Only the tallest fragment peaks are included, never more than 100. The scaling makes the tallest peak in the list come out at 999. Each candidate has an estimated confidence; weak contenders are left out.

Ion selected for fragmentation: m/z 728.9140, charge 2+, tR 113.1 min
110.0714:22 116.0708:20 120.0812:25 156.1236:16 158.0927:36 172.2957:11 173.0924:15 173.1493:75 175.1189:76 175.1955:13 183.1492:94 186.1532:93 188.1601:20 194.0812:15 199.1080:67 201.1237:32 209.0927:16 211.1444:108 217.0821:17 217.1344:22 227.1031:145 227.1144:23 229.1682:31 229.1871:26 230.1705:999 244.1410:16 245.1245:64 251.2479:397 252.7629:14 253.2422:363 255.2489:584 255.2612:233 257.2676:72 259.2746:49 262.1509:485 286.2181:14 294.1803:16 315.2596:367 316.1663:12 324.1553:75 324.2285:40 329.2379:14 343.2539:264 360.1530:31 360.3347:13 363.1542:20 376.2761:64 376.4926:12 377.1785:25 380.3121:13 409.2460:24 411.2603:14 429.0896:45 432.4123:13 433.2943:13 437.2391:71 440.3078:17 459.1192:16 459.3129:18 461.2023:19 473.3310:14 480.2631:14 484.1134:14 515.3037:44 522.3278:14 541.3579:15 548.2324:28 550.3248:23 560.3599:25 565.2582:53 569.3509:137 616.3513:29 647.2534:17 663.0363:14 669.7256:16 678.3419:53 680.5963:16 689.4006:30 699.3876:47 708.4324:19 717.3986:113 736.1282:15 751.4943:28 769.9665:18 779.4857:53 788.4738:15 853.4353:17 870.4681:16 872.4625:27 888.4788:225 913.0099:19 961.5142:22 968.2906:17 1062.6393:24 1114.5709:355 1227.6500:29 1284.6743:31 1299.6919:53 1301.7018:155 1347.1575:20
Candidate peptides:
1. [TMT6plex]-LPEPIISTDSR (almost certain, 99%)
Calculated mass: 1455.8136 Da
Error: -0.1 ppm
Backbone bonds with an ion: 8 of 10
Source protein: Metalloendopeptidase (A0A3Q2FRG9)
Position in protein: 385-395
Species: Cyprinodon variegatus
Observed mass: 1455.813 Da
Residues whose order the peaks leave open: P4-I5, S7-T8
Interpreted peaks:
* 158.09 = y1-NH3
* 175.12 = y1
* 230.17 = tag ion
* 244.14 = y2-H2O
* 245.12 = y2-NH3
* 262.15 = y2
* 315.26 = a1
* 324.16 = internal-PEP
* 324.23 = internal-PII
* 343.25 = b1
* 360.15 = y3-NH3
* 377.18 = y3
* 411.26 = internal-PIIS
* 437.24 = internal-PEPI
* 440.31 = b2
* 461.20 = y4-NH3
* 541.36 = a3
* 548.23 = y5-NH3
* 550.32 = internal-PEPII
* 565.26 = y5
* 569.35 = b3
* 678.34 = y6
* 751.49 = a5
* 779.49 = b5
* 870.47 = y8-H2O
* 888.48 = y8
* 1062.64 = b8-H2O
* 1114.57 = y10

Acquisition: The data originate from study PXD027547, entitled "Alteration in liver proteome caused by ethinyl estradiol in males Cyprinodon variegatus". organism=Cyprinodon variegatus. The study asks how the synthetic estrogen ethinyl estradiol changes the liver proteome of adult male sheepshead minnow. Fish were exposed to 100 ng/L ethinyl estradiol or a DMSO solvent control for 7 days. Five pools per treatment, each of three fish, were labelled in one TMT10-plex set and split into 8 fractions. The protein sample was treated with trypsin for digestion. Instrument of acquisition: LTQ Orbitrap Elite.